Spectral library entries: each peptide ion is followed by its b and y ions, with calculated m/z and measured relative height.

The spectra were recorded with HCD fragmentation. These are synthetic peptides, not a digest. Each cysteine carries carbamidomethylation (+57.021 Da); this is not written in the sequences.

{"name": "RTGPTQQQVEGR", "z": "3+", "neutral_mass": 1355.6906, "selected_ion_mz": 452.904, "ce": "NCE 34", "moz": [158.0924,175.1190,181.0951,206.6188,230.6293,232.1404,258.1561,315.1775,321.1719,361.1830,385.2012,412.2303,449.2305,460.2514,513.2780,588.3100,641.3365,716.3686,769.3951,844.4272,897.4537,945.4749], "rel": [9,20,1,4,3,60,11,100,5,66,8,4,4,80,57,65,46,60,14,5,5,3], "label": ["b3²⁺","y1","y3²⁺","b4²⁺","y4²⁺","y2","b2","b3","b6²⁺","y3","b7²⁺","b4","b8²⁺","y4","b5","y5","b6","y6","b7","y7","b8","y8"]}

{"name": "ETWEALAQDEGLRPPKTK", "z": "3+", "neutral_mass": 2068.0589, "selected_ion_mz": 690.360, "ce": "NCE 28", "moz": [147.1128,231.0975,248.1605,417.1768,513.3087,546.2195,570.3610,570.8222,617.2566,634.8515,670.3701,726.4621,726.9121,730.3406,762.4307,826.9520,847.4127,896.5676,911.4601,919.9916,970.5154,1025.6102,1140.6372,1268.6957,1339.7328], "rel": [10,7,6,4,10,3,16,9,2,24,100,4,70,2,100,57,2,7,3,34,3,6,6,4,3], "label": ["y1","b2","y2","b3","y9²⁺","b4","y5","y10²⁺","b5","y11²⁺","y12²⁺","y6","y13²⁺","b6","y14²⁺","y15²⁺","b15²⁺","y8","b16²⁺","y16²⁺","y17²⁺","y9","y10","y11","y12"]}

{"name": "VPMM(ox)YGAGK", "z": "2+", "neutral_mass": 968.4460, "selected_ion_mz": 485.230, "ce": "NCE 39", "moz": [147.1128,197.1284,204.1343,275.1714,332.1928,387.1697,435.6960,475.2043,495.2562,642.2916,773.3320,870.3848], "rel": [52,22,69,24,73,9,86,9,100,67,71,20], "label": ["y1","b2","y2","y3","y4","y7²⁺","y8²⁺","b4","y5","y6","y7","y8"]}